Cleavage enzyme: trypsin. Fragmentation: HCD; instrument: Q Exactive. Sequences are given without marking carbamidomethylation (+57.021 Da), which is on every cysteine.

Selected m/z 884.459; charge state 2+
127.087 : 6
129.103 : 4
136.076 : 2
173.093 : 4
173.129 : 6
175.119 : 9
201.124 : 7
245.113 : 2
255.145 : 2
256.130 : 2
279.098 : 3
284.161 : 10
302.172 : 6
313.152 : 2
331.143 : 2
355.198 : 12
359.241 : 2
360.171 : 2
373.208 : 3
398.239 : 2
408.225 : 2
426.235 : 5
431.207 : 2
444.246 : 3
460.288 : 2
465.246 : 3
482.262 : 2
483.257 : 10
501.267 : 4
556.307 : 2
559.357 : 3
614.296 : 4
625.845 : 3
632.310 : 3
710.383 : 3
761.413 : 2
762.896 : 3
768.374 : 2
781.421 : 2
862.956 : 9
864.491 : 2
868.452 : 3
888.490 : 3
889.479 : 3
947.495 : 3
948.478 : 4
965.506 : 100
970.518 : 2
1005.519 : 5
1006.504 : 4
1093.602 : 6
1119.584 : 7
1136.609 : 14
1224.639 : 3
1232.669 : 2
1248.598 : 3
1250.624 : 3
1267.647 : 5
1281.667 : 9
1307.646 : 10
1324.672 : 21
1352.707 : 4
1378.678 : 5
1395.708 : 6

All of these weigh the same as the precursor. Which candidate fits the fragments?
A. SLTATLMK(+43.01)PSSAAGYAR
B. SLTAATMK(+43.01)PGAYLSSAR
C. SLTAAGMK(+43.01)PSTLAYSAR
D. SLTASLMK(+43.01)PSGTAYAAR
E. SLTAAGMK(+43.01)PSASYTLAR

The answer is E, SLTAAGMK(+43.01)PSASYTLAR.

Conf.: probable, 90%
Ion assignments: 136.076 Y immonium; 173.093 internal TA; 173.129 a2; 175.119 y1; 201.124 b2; 256.130 internal PSA; 284.161 b3-H2O; 302.172 b3; 331.143 internal AAGM; 355.198 b4-H2O; 359.241 y3; 360.171 internal GMK(+43.01); 373.208 b4; 426.235 b5-H2O; 431.207 internal AGMK(+43.01); 444.246 b5; 460.288 y4; 483.257 y9(2+); 501.267 b6; 614.296 b7-H2O; 632.310 b7; 710.383 y6; 781.421 y7; 868.452 y8; 947.495 y9-H2O; 948.478 y9-NH3; 965.506 y9; 1119.584 y10-NH3; 1136.609 y10; 1250.624 y11-NH3; 1267.647 y11; 1307.646 y12-NH3; 1324.672 y12; 1378.678 y13-NH3; 1395.708 y13